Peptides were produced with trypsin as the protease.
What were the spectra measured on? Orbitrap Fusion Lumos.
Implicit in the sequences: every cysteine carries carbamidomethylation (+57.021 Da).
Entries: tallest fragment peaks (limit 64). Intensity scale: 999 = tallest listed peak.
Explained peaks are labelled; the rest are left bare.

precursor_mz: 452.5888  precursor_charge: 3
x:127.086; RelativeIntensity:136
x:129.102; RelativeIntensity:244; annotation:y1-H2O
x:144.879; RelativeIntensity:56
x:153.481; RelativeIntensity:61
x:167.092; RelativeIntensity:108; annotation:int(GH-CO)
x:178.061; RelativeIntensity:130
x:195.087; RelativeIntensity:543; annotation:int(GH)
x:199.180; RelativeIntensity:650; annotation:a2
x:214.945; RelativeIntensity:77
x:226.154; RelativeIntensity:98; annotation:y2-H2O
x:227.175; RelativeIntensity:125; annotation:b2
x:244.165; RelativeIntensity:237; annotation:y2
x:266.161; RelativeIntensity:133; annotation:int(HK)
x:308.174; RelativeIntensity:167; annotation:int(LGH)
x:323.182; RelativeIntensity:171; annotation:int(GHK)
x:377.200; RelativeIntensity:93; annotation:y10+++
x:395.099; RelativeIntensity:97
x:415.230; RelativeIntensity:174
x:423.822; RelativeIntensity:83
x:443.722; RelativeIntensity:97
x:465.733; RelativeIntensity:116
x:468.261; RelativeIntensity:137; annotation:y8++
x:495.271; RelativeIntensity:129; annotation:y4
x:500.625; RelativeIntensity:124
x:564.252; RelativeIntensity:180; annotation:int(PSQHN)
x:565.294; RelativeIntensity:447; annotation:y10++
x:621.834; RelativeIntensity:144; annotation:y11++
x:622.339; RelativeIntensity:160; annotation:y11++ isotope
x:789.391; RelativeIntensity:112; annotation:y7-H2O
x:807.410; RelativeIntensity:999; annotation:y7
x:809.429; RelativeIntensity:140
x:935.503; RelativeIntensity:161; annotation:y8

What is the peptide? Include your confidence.
LLGHKPSQHNPK, confident, 99%